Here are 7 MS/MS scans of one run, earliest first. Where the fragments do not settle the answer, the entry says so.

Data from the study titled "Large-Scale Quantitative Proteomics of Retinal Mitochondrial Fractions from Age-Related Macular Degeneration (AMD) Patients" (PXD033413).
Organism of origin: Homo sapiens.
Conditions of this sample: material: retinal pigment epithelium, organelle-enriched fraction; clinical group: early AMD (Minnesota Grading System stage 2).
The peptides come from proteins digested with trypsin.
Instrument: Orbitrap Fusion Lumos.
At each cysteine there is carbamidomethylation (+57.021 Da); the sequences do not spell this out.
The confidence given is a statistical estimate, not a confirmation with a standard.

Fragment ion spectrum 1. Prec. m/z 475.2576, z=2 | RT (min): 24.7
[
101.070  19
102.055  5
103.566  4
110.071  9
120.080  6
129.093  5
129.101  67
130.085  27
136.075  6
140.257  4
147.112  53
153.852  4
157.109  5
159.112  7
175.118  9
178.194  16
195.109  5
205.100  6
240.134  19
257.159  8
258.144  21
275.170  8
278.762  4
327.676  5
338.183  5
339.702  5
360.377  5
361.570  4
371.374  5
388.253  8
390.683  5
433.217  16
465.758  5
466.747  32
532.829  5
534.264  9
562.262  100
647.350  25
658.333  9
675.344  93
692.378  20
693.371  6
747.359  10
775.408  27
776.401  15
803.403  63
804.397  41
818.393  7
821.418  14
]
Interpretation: RFEELQK
How sure: 95%
Could also be: none in contention
Mods: none
Theoretical neutral mass: 948.5029 Da
Organism: Homo sapiens
Peak labels: 101.07 (immonium Q) | 102.06 (immonium E) | 120.08 (immonium F) | 129.10 (y1-H2O) | 130.09 (y1-NH3) | 147.11 (y1) | 257.16 (y2-H2O) | 258.14 (y2-NH3) | 275.17 (y2) | 388.25 (y3) | 433.22 (b3) | 466.75 (precursor-NH3++) | 534.26 (a4) | 562.26 (b4) | 647.35 (a5) | 675.34 (b5) | 775.41 (a6) | 803.40 (b6)

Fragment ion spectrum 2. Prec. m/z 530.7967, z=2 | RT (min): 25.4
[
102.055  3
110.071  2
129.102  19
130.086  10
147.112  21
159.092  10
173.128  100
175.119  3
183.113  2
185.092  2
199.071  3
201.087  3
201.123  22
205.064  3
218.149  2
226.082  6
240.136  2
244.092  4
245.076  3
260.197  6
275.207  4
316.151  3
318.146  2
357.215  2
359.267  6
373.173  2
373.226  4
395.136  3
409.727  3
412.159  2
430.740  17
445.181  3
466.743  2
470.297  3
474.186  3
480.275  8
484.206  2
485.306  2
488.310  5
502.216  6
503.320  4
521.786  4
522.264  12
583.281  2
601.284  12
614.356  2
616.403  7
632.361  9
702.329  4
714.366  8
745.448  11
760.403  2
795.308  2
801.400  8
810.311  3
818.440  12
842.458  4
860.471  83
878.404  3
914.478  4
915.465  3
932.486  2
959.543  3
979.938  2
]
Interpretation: TVDEKEVLK
How sure: 99%
Could also be: none in contention
Mods: none
Theoretical neutral mass: 1059.5812 Da
Peak labels: 102.06 (immonium E) | 129.10 (y1-H2O) | 130.09 (y1-NH3) | 147.11 (y1) | 173.13 (a2) | 183.11 (b2-H2O) | 201.12 (b2) | 245.08 (internal-DE) | 260.20 (y2) | 316.15 (b3) | 357.22 (internal-KEV) | 359.27 (y3) | 373.17 (internal-DEK) | 373.23 (y6++) | 430.74 (y7++) | 470.30 (y4-H2O) | 480.28 (y8++) | 488.31 (y4) | 502.22 (internal-DEKE) | 521.79 (precursor-H2O++) | 616.40 (y5) | 702.33 (b6) | 745.45 (y6) | 801.40 (b7) | 842.46 (y7-H2O) | 860.47 (y7) | 914.48 (b8) | 959.54 (y8)

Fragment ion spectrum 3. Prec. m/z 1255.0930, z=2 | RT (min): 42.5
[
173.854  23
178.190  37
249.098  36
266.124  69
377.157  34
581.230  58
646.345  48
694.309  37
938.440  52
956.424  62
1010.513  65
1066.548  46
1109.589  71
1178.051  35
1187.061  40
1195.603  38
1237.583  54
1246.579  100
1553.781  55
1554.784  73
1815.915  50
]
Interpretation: HQEGEIFDTEKEKYEITEQR
How sure: 90%
Could also be: none in contention
Mods: none
Theoretical neutral mass: 2508.1769 Da
Organism: Homo sapiens
Peak labels: 249.10 (b2-NH3) | 266.12 (b2) | 377.16 (b3-H2O) | 581.23 (b5) | 646.35 (y5) | 694.31 (b6) | 938.44 (y7) | 956.42 (b8) | 1066.55 (y8) | 1178.05 (y19-NH3++) | 1195.60 (y9) | 1246.58 (precursor-NH3++) | 1553.78 (y12) | 1554.78 (y12 isotope)

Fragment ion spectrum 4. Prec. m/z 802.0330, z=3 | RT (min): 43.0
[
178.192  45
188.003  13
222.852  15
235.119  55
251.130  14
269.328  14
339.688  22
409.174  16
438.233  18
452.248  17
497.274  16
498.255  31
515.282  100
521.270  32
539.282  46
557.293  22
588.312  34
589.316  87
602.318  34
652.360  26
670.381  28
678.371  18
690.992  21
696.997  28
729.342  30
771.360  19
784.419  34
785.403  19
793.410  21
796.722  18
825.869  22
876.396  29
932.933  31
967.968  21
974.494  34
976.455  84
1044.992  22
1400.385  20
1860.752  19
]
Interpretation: MSPHSLTCVTSSHWDRPYSR
How sure: 90%
Could also be: none in contention
Mods: only the fixed ones
Theoretical neutral mass: 2403.0848 Da
Organism: Homo sapiens
Peak labels: 339.69 (y5++) | 678.37 (y5) | 697.00 (y17+++) | 729.34 (y18+++) | 793.41 (y6) | 825.87 (y13++) | 876.40 (y14++) | 932.93 (y15++) | 976.46 (y16++) | 1044.99 (y17++)

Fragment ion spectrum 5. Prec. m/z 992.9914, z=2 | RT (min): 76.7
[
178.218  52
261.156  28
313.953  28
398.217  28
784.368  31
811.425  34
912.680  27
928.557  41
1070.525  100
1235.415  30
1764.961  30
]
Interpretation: ASIQECILPDSPLYHNK
How sure: 60%
Could also be: none in contention
Peak labels: 261.16 (y2) | 398.22 (y3) | 784.37 (b7-H2O) | 1070.53 (y9)

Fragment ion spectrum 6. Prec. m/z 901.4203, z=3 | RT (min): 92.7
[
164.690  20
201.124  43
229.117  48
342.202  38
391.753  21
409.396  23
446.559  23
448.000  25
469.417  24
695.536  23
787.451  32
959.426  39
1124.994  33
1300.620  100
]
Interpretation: EVLIQDSSEQCLPMISHDSFPNR
How sure: 60%
Could also be: none in contention
Peak labels: 201.12 (a2) | 229.12 (b2) | 342.20 (b3) | 959.43 (y8) | 1300.62 (y11)

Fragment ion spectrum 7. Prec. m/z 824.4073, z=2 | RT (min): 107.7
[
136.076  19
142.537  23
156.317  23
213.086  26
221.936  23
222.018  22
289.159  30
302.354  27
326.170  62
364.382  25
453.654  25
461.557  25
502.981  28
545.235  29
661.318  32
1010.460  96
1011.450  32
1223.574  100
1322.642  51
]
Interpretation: DPIVNVWYSVNGER
How sure: 90%
Could also be: none in contention
Mods: none
Theoretical neutral mass: 1646.8053 Da
Organism: Homo sapiens
Peak labels: 136.08 (immonium Y) | 213.09 (b2) | 326.17 (b3) | 661.32 (y6) | 1010.46 (y8) | 1223.57 (y10) | 1322.64 (y11)